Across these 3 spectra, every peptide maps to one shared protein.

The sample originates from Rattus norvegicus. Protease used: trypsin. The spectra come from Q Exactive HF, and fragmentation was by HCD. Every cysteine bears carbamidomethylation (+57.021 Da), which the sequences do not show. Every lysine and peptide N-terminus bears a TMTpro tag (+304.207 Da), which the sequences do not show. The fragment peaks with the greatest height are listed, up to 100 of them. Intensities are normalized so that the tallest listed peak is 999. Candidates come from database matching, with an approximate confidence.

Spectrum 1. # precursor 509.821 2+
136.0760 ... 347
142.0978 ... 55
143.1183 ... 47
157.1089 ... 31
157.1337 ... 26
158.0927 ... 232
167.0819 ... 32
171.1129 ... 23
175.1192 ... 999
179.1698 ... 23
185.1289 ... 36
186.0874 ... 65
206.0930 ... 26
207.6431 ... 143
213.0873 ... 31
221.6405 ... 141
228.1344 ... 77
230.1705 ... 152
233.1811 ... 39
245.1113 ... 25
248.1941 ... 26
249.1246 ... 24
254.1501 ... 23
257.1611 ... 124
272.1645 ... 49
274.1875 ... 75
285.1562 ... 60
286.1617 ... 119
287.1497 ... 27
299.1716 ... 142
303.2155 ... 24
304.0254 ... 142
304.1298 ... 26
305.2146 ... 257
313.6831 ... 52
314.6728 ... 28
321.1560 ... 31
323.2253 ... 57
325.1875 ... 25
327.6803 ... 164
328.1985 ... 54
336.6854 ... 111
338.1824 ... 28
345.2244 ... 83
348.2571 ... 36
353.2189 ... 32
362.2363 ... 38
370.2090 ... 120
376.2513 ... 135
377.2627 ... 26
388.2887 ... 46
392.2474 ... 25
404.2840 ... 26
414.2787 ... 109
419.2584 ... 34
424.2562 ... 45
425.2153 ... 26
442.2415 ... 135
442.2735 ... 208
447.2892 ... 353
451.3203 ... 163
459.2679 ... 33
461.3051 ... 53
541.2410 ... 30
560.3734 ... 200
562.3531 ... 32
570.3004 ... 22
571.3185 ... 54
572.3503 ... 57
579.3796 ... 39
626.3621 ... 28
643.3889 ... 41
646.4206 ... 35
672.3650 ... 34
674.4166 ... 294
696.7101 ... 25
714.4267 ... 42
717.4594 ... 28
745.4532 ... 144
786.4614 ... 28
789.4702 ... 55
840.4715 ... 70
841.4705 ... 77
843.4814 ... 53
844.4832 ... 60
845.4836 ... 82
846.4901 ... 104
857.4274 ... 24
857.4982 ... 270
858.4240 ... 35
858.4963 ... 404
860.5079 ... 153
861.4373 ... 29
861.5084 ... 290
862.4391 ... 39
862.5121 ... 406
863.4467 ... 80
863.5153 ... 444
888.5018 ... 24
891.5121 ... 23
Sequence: AALNAVR [0.99]
Identified fragments:
  175.12 y1
  447.29 b2
  674.42 b4
  305.21 intact tag
  158.09 y1-NH3
  560.37 b3
  745.45 b5
  299.17 internal ALN
  376.25 b1
  442.24 y4-NH3
  257.16 y2-NH3
  370.21 internal ALNA
  345.22 y3
  274.19 y2
  285.16 internal NAV
  572.35 y5
  328.20 y3-NH3
  313.68 y6-NH3^2
  643.39 y6
  348.26 a1
  646.42 a4
  459.27 y4
  157.11 y1-H2O
  717.46 a5
  626.36 y6-NH3

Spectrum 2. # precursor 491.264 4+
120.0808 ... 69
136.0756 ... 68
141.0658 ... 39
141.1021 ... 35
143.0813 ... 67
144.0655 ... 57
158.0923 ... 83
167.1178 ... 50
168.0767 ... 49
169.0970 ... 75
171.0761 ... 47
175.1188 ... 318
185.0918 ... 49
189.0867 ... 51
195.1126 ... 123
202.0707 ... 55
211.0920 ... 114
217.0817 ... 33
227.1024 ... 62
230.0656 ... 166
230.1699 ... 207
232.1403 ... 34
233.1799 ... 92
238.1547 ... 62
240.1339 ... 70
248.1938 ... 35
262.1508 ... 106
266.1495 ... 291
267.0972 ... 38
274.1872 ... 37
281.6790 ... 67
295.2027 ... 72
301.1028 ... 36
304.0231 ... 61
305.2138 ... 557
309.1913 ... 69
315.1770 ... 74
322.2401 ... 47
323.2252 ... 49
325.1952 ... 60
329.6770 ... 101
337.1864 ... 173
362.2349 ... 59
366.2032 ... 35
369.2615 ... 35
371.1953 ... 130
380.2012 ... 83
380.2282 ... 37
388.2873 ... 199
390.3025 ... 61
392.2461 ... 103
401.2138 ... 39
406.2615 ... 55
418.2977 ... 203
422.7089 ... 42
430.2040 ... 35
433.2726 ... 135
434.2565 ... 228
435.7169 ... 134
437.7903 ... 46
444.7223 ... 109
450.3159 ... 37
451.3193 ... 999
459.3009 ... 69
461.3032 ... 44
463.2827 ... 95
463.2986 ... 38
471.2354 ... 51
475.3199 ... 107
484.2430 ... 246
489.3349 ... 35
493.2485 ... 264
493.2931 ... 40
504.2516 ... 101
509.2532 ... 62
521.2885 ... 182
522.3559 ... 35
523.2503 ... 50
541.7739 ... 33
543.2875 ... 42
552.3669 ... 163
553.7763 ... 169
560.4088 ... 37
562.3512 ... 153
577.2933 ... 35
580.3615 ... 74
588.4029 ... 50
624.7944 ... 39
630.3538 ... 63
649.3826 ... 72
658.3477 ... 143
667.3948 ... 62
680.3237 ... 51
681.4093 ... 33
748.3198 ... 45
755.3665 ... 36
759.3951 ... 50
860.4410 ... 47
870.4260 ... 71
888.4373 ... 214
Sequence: SEHTEPPAAADTK [0.99]
Identified fragments:
  451.32 y1
  305.21 intact tag
  266.15 internal PPA
  493.25 b6^2
  484.24 b6-H2O^2
  888.44 b5
  521.29 b2
  337.19 internal PPAA
  552.37 y2
  658.35 b3
  435.72 b5-H2O^2
  371.20 b4-H2O^2
  444.72 b5^2
  392.25 b1
  329.68 b3^2
  380.20 b4^2
  649.38 y3-H2O
  870.43 b5-H2O
  240.13 internal PAA
  630.35 a3
  667.39 y3
  325.20 y3-H2O^2
  759.40 b4
  523.25 internal PPAAAD
  860.44 a5
  493.29 a2
  577.29 b8^2
  541.77 b7^2

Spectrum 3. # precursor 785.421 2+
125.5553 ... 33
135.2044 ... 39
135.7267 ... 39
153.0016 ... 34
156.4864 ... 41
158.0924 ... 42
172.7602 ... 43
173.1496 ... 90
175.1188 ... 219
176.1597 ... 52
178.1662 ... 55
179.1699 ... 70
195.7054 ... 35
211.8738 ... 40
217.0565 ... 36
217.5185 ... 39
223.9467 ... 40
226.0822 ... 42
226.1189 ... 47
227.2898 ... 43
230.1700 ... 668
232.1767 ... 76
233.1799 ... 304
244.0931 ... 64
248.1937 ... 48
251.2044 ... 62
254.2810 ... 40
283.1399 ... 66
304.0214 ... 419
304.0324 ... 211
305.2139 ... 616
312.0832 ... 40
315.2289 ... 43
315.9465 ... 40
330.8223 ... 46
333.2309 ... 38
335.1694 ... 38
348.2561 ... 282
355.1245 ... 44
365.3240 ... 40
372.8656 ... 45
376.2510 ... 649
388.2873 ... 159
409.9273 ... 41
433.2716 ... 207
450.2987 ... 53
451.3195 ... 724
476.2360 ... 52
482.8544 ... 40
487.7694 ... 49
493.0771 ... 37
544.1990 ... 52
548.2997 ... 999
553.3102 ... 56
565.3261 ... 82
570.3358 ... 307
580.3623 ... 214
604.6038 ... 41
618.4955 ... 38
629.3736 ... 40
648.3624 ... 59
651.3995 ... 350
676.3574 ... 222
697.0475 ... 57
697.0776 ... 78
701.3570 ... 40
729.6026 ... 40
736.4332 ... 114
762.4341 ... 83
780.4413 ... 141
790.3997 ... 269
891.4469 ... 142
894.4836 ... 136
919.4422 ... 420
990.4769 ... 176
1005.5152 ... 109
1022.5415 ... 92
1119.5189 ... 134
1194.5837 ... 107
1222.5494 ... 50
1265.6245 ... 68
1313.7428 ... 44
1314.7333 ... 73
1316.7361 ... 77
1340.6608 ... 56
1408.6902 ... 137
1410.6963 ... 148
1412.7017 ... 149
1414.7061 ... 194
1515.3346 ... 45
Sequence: AGDQNEAEK [0.99]
Identified fragments:
  548.30 b3
  451.32 y1
  376.25 b1
  305.21 intact tag
  919.44 b6
  651.40 y3
  348.26 a1
  790.40 b5
  676.36 b4
  580.36 y2
  433.27 b2
  990.48 b7
  891.45 a6
  780.44 y4
  894.48 y5
  1119.52 b8
  1005.52 y6-NH3
  1194.58 y8
  1022.54 y6
  762.43 y4-H2O
  244.09 internal DQ
  648.36 a4

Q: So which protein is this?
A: Na(+)/H(+) exchange regulatory cofactor NHE-RF1 (Nherf1, Q9JJ19).

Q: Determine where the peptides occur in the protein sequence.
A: AALNAVR (81-87), SEHTEPPAAADTK (117-129), AGDQNEAEK (131-139).

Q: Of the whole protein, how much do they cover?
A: The peptides include 29 of the 356 residues of the protein (8%).